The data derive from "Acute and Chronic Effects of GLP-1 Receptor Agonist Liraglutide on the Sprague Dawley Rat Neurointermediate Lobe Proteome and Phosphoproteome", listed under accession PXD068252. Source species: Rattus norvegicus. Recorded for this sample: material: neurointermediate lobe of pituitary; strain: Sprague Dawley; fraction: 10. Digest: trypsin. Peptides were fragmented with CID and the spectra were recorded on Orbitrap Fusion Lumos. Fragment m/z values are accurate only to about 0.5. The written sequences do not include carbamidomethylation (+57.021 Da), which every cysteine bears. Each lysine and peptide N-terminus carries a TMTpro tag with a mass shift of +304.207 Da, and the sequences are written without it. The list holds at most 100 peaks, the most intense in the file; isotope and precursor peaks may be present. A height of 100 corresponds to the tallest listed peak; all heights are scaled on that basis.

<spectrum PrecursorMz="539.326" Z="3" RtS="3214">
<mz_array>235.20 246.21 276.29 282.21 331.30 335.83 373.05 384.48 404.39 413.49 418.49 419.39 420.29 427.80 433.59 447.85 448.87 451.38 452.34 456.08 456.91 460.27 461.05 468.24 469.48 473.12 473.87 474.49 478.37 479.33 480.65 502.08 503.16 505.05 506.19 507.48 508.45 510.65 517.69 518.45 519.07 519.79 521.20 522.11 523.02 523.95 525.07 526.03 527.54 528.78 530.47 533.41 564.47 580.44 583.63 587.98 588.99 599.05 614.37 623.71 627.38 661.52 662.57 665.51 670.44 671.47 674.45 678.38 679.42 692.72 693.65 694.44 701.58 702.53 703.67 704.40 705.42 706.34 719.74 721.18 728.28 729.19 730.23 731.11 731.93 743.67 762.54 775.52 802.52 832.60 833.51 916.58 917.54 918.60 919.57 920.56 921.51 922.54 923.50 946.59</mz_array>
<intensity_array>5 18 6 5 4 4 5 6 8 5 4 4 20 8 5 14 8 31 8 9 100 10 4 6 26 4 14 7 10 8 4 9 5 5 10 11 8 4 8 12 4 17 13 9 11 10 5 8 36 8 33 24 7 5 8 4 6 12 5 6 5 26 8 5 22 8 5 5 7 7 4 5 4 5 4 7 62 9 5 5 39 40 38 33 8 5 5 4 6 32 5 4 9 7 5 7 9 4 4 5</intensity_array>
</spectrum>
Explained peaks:
ion	m/z
b1	420.29
b5++	427.80
y1	451.38
y1 iso1	452.34
b6-H2O++	469.48
y6++	473.87
b6++	478.37
b2	533.41
y2	564.47
b8++	583.63
y8++	599.05
y3	661.52
y3 iso1	662.57
b3	670.44
b3 iso1	671.47
y4	762.54
y6	946.59
Assignment: DLHPSTPLK (fairly high)
Monoisotopic mass: 1614.9590 Da; Explained intensity: 21%; Protein match: Protein O-mannosyl-transferase TMTC3 (Tmtc3, A6IG92); Residues: 46-54; Protein's organism: Rattus norvegicus